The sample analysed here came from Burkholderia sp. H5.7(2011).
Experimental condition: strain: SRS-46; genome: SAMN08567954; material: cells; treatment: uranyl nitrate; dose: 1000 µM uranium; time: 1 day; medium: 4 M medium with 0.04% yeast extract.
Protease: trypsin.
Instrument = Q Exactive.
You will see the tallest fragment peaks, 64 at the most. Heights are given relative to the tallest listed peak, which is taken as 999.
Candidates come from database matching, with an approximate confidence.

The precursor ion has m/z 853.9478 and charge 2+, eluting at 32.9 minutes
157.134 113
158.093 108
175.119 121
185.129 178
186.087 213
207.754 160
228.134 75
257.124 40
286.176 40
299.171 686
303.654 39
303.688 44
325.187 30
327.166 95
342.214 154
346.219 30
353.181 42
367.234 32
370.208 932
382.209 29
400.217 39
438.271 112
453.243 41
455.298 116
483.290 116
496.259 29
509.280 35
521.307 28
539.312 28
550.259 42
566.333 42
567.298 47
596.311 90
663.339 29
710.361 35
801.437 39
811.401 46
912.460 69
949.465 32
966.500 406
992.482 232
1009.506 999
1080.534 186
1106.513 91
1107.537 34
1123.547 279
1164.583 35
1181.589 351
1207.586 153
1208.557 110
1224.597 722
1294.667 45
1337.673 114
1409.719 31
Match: ALNAITNPTTNSYK[Carbamyl]R
Est. probability: 90%
Not ruled out: none close
Formula: C72H119N23O25; Theoretical neutral mass: 1705.8747 Da; Intensity explained: 78%; Bond coverage: 13 of 14; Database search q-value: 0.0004; Order taken from the database: A1-L2
Assigned peaks:
a2: 157.134
y1-17: 158.093
y1: 175.119
b2: 185.129
int NA: 186.087
int LN: 228.134
int AIT: 286.176
b3: 299.171
a4: 342.214
y2: 346.219
b4-17: 353.181
b4: 370.208
int NAIT: 400.217
a5: 455.298
b5: 483.290
y8-18^2+: 496.259
y3: 509.280
b6-18: 566.333
y4: 596.311
y5: 710.361
y6: 811.401
y7: 912.460
y8-17: 992.482
y8: 1009.506
y9-17: 1106.513
y9: 1123.547
b12-17: 1181.589
y10-17: 1207.586
y10: 1224.597
y11: 1337.673